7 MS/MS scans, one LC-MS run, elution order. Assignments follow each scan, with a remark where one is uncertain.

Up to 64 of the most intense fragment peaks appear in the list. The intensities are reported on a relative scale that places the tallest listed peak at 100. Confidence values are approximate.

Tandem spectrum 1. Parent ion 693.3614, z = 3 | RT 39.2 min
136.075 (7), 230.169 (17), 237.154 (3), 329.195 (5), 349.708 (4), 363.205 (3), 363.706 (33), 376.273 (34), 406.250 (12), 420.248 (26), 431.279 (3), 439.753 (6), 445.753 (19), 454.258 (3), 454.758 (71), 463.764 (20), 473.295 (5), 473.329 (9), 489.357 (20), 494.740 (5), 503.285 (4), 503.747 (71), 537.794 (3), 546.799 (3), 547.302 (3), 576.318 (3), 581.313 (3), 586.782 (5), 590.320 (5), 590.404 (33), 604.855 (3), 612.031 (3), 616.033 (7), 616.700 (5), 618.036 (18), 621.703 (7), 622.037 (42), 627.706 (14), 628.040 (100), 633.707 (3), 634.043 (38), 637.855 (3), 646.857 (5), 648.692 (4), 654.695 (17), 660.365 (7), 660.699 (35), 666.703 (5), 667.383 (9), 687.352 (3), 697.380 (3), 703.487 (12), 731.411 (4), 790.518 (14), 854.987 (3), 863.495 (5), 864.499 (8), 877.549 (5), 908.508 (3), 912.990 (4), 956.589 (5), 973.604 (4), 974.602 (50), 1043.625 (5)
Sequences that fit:
1. (tmt)-SRPSS(ph)LS(ph)PSSLTLK(tmt), probability 95%
Backbone bonds with an ion: 9 of 13
Peak annotations:
m/z 230.169: tag ion
m/z 237.154: b(2)++
m/z 329.195: b(4)++
m/z 363.706: b(5)-H3PO4++
m/z 376.273: y(1)
m/z 420.248: b(6)-H3PO4++
m/z 473.295: b(2)
m/z 489.357: y(2)
m/z 503.747: b(7)-H3PO4++
m/z 590.404: y(3)
m/z 660.699: prec-H3PO4+++
m/z 687.352: prec-H2O+++
m/z 703.487: y(4)
m/z 790.518: y(5)
m/z 877.549: y(6)
m/z 956.589: y(7)-H2O
m/z 974.602: y(7)
m/z 1043.625: y(8)-H3PO4

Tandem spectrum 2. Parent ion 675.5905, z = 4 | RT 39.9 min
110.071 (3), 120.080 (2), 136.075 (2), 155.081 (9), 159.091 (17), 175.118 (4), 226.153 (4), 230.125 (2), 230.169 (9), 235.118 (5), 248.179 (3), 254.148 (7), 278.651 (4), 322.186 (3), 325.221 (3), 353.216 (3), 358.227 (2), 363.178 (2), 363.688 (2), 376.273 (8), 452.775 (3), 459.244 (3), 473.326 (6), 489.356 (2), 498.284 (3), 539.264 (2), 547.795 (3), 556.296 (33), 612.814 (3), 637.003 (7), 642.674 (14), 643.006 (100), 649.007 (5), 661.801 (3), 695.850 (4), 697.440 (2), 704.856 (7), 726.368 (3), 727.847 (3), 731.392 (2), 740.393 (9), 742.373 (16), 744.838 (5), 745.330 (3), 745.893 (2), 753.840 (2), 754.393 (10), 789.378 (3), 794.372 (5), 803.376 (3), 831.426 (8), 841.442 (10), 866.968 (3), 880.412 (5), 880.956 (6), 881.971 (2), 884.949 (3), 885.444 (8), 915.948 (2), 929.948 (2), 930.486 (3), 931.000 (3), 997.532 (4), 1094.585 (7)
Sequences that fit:
1. (tmt)-QAS(ph)GGNVDRQPSVPGVVWPHFR, probability 99%
Backbone bonds with an ion: 12 of 21
Peak annotations:
m/z 110.071: immonium H
m/z 120.080: immonium F
m/z 155.081: PG internal
m/z 159.091: immonium W
m/z 175.118: y(1)
m/z 230.125: y(3)++
m/z 230.169: tag ion
m/z 235.118: PH internal
m/z 254.148: VPG internal
m/z 278.651: y(4)++
m/z 322.186: y(2)
m/z 353.216: VPGV internal
m/z 358.227: b(1)
m/z 363.178: y(5)-NH3++
m/z 459.244: y(3)
m/z 498.284: b(3)-H3PO4
m/z 539.264: y(4)-NH3
m/z 547.795: y(9)++
m/z 556.296: y(4)
m/z 612.814: b(10)-H3PO4++
m/z 661.801: b(10)++
m/z 704.856: b(12)-H3PO4++
m/z 726.368: b(6)-H3PO4
m/z 742.373: y(5)
m/z 744.838: b(12)-H2O++
m/z 745.330: b(12)-NH3++
m/z 753.840: b(12)++
m/z 754.393: b(13)-H3PO4++
m/z 794.372: b(13)-H2O++
m/z 803.376: b(13)++
m/z 831.426: b(15)-H3PO4++
m/z 841.442: y(6)
m/z 880.412: b(15)++
m/z 880.956: b(16)-H3PO4++
m/z 929.948: b(16)++
m/z 930.486: b(17)-H3PO4++
m/z 997.532: y(8)
m/z 1094.585: y(9)

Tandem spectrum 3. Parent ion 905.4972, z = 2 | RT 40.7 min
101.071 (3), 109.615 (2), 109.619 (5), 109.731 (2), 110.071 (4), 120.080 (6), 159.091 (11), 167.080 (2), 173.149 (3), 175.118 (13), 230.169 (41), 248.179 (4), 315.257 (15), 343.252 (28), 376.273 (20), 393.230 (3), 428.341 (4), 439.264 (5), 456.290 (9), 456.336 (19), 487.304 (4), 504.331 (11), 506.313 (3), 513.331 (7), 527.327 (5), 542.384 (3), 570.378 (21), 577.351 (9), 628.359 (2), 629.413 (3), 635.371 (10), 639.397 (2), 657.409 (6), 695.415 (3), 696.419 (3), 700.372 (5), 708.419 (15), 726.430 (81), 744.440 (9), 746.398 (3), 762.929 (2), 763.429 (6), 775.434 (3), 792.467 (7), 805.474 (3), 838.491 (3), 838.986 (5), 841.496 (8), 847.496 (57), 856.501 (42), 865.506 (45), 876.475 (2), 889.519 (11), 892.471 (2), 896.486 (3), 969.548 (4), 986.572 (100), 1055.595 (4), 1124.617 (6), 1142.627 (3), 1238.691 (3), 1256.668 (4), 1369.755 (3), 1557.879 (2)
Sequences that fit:
1. (tmt)-LLNSS(ph)PPPPAAPLAR, probability 99%
Backbone bonds with an ion: 11 of 14
Peak annotations:
m/z 175.118: y(1)
m/z 230.169: tag ion
m/z 315.257: a(1)
m/z 343.252: b(1)
m/z 428.341: a(2)
m/z 439.264: y(4)-NH3
m/z 456.290: y(4)
m/z 456.336: b(2)
m/z 527.327: y(5)
m/z 542.384: a(3)
m/z 570.378: b(3)
m/z 629.413: a(4)
m/z 639.397: b(4)-H2O
m/z 657.409: b(4)
m/z 695.415: y(7)
m/z 726.430: b(5)-H3PO4
m/z 775.434: y(8)-NH3
m/z 792.467: y(8)
m/z 856.501: prec-H3PO4++
m/z 889.519: y(9)
m/z 896.486: prec-H2O++
m/z 969.548: y(10)-NH3
m/z 986.572: y(10)
m/z 1055.595: y(11)-H3PO4
m/z 1142.627: y(12)-H3PO4
m/z 1256.668: y(13)-H3PO4
m/z 1369.755: y(14)-H3PO4

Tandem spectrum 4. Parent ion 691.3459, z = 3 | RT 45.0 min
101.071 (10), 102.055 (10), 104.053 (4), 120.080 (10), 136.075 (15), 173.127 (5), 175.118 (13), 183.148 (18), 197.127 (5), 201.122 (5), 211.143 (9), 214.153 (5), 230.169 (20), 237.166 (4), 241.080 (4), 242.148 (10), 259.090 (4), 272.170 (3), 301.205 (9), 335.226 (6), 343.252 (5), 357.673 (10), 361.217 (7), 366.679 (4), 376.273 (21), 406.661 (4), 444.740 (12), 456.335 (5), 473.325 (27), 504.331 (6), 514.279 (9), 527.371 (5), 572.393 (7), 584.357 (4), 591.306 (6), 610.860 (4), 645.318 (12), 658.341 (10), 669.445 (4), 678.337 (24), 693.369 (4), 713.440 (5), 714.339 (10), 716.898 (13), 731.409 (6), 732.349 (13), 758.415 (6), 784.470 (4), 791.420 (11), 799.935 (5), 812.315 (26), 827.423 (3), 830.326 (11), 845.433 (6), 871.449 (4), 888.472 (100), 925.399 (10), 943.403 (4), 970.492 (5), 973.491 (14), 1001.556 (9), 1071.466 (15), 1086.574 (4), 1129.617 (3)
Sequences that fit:
1. (tmt)-SQS(ph)MSLQIPLSTESVR, probability 65%
2. (tmt)-S(ph)QSMSLQIPLSTESVR, probability 30%
Peak annotations for the leading candidate:
m/z 101.071: immonium Q
m/z 102.055: immonium E
m/z 104.053: immonium M
m/z 173.127: SL-CO internal
m/z 175.118: y(1)
m/z 183.148: IP-CO internal
m/z 201.122: SL internal
m/z 211.143: IP internal
m/z 214.153: LQ-CO internal
m/z 230.169: tag ion
m/z 242.148: LQ internal
m/z 361.217: y(3)
m/z 444.740: y(8)++
m/z 514.279: b(3)-H3PO4
m/z 591.306: y(5)
m/z 645.318: b(4)-H3PO4
m/z 678.337: y(6)
m/z 732.349: b(5)-H3PO4
m/z 791.420: y(7)
m/z 812.315: b(5)-H2O
m/z 830.326: b(5)
m/z 845.433: b(6)-H3PO4
m/z 871.449: y(8)-NH3
m/z 888.472: y(8)
m/z 925.399: b(6)-H2O
m/z 943.403: b(6)
m/z 973.491: b(7)-H3PO4
m/z 1001.556: y(9)
m/z 1071.466: b(7)
m/z 1086.574: b(8)-H3PO4
m/z 1129.617: y(10)

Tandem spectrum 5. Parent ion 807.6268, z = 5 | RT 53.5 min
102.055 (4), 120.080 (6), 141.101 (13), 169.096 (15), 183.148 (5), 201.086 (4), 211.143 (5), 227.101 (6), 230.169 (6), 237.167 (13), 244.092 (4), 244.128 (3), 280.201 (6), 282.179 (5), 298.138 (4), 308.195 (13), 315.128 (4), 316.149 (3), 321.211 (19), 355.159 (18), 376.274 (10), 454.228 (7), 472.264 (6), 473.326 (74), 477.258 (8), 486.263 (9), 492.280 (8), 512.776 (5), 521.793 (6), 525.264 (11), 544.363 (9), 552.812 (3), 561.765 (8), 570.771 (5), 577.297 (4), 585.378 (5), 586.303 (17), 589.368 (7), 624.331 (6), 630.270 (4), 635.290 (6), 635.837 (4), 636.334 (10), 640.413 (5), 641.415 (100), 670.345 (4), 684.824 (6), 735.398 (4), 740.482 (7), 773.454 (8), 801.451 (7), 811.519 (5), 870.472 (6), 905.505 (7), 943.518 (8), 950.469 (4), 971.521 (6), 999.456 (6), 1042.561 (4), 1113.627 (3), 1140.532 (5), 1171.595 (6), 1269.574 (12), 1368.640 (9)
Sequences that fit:
1. (tmt)-LLESES(ph)TAEVSEVANEPSPPIPLAPEQVAVPAPK(tmt), probability 80%
2. (tmt)-LLESEST(ph)AEVSEVANEPSPPIPLAPEQVAVPAPK(tmt), probability 5%
Peak annotations for the leading candidate:
m/z 102.055: immonium E
m/z 141.101: AP-CO internal
m/z 169.096: AP internal
m/z 183.148: PI-CO internal
m/z 201.086: AE internal
m/z 211.143: PI internal
m/z 227.101: EP internal
m/z 230.169: tag ion
m/z 237.167: y(2)++
m/z 244.092: NE internal
m/z 282.179: PLA internal
m/z 298.138: APE internal
m/z 308.195: PPI internal
m/z 315.128: ANE internal
m/z 316.149: EVS internal
m/z 321.211: y(4)++
m/z 355.159: PEQ internal
m/z 376.274: y(1)
m/z 454.228: PEQV internal
m/z 473.326: y(2)
m/z 492.280: PSPPI internal
m/z 525.264: PEQVA internal
m/z 544.363: y(3)
m/z 585.378: b(3)
m/z 589.368: PPIPLA internal
m/z 624.331: PEQVAV internal
m/z 636.334: PLAPEQ internal
m/z 641.415: y(4)
m/z 740.482: y(5)
m/z 773.454: y(13)++
m/z 801.451: b(5)
m/z 811.519: y(6)
m/z 870.472: b(6)-H3PO4
m/z 971.521: b(7)-H3PO4
m/z 1042.561: b(8)-H3PO4
m/z 1140.532: b(8)
m/z 1171.595: b(9)-H3PO4
m/z 1269.574: b(9)
m/z 1368.640: b(10)

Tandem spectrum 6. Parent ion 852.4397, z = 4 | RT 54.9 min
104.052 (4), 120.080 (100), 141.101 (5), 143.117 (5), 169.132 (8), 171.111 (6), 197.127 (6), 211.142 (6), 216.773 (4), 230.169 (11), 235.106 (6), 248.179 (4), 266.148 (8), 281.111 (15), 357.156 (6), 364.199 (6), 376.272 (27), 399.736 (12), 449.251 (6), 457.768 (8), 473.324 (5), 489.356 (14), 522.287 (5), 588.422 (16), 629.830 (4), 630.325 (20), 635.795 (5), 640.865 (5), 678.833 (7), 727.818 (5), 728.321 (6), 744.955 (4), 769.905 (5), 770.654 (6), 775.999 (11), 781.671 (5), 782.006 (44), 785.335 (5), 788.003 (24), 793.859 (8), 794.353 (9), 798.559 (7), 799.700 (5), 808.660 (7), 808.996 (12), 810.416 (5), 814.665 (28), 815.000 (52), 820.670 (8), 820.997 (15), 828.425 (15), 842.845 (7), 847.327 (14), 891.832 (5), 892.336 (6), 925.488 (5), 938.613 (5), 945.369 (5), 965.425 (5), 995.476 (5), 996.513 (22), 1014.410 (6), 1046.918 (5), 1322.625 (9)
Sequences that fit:
1. (tmt)-AEEAPTPAPVC(cam)LVEETTM(ox)QAAS(ph)PIVLK(tmt), probability 90%
Backbone bonds with an ion: 7 of 26
Peak annotations:
m/z 104.052: immonium M
m/z 230.169: tag ion
m/z 376.272: y(1)
m/z 489.356: y(2)
m/z 588.422: y(3)
m/z 630.325: b(4)
m/z 798.559: y(5)
m/z 810.416: b(6)-H2O
m/z 828.425: b(6)
m/z 938.613: y(7)-H3PO4
m/z 996.513: b(8)

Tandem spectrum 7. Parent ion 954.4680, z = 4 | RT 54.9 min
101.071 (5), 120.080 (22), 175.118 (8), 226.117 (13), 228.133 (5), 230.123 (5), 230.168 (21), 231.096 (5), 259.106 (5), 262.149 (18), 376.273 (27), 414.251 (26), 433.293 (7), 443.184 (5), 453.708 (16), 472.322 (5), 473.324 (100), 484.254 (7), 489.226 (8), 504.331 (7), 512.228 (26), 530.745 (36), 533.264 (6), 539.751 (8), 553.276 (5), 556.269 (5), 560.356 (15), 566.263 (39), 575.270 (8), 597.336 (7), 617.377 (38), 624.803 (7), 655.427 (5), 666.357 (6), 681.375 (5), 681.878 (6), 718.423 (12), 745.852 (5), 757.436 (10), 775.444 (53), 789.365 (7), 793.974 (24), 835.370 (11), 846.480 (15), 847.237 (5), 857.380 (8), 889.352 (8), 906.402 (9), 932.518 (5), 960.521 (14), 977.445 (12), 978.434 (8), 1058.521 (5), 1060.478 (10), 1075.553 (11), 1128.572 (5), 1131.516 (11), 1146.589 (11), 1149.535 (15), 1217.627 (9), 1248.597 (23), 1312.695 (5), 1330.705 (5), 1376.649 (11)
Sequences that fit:
1. (tmt)-TT(ph)PPEAATAVQNSQS(ph)PM(ox)AALILAADNAGTGSPK(tmt), probability 70%
2. (tmt)-T(ph)TPPEAATAVQNSQS(ph)PM(ox)AALILAADNAGTGSPK(tmt), probability 20%
Peak annotations for the leading candidate:
m/z 101.071: immonium Q
m/z 228.133: VQ internal
m/z 230.168: tag ion
m/z 376.273: y(1)
m/z 414.251: b(2)-H3PO4
m/z 473.324: y(2)
m/z 512.228: b(2)
m/z 560.356: y(3)
m/z 617.377: y(4)
m/z 718.423: y(5)
m/z 757.436: y(6)-H2O
m/z 775.444: y(6)
m/z 835.370: b(5)
m/z 846.480: y(7)
m/z 906.402: b(6)
m/z 960.521: y(8)
m/z 977.445: b(7)
m/z 1058.521: y(9)-NH3
m/z 1060.478: b(8)-H2O
m/z 1075.553: y(9)
m/z 1128.572: y(10)-H2O
m/z 1131.516: b(9)-H2O
m/z 1146.589: y(10)
m/z 1149.535: b(9)
m/z 1217.627: y(11)
m/z 1248.597: b(10)
m/z 1312.695: y(12)-H2O
m/z 1330.705: y(12)
m/z 1376.649: b(11)

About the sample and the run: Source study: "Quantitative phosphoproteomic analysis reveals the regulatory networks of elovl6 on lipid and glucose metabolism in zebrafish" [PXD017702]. The biological source of the sample is Danio rerio. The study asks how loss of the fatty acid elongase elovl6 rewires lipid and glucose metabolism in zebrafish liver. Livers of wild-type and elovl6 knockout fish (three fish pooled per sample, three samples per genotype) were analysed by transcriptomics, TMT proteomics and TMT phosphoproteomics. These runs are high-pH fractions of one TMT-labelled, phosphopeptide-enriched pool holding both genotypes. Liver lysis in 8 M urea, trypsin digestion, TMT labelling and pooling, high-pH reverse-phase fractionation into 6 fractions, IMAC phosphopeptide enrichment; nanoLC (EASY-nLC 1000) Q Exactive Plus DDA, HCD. Conditions of this sample: material: liver; extract: IMAC phosphopeptide enrichment; tmt mix: wild type and elovl6 knockout livers. Enzyme used for proteolysis: trypsin. Mass spectrometer: Q Exactive Plus. Fragmentation method: HCD.